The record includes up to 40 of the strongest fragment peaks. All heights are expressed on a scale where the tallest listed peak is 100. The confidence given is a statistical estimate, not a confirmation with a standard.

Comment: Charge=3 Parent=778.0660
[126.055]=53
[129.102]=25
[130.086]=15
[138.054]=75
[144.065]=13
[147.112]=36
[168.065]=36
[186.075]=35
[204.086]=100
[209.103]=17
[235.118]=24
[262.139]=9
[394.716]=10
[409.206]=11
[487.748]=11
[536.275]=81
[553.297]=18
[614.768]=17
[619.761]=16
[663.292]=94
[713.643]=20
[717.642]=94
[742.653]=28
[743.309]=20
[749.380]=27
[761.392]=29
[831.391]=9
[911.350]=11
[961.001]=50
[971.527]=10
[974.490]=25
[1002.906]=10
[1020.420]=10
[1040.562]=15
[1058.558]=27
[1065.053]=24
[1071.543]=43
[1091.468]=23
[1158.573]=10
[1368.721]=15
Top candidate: unknown
Neutral mass: 2331.176 Da

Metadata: The sample derives from Homo sapiens. The sample: material: cells; treatment: bait: FLAG-S-USP46; extract: tandem affinity purification (anti-FLAG then S-protein). The sample was digested using trypsin. Mass spectrometer: Q Exactive. Fragmentation method: HCD.